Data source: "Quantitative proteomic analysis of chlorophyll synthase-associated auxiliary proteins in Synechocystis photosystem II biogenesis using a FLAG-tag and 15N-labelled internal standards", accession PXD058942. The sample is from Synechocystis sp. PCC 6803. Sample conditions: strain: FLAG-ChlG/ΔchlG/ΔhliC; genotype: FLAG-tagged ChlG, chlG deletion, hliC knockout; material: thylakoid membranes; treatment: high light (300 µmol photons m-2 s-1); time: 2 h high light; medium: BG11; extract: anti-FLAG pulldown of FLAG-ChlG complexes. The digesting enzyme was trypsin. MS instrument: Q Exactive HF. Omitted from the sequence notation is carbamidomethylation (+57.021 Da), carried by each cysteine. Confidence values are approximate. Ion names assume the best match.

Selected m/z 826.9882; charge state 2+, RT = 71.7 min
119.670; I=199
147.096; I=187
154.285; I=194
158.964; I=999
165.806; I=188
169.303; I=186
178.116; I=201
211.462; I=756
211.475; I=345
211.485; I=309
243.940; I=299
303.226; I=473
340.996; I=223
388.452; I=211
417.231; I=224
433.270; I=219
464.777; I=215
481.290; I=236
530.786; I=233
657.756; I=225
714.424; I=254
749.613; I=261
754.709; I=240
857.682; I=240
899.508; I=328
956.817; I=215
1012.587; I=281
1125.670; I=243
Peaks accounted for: 714.424 (y8), 899.508 (y10), 1012.587 (y11), 1125.670 (y12)
Ranked matches:
1. ELITALIANGAAGLVAR (0.90)
Chemical formula: C73H129N21O22
Calculated monoisotopic mass: 1651.9621 Da
Explained intensity: 14%
Bond coverage: 4 of 16
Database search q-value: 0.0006
Organism: Synechocystis sp.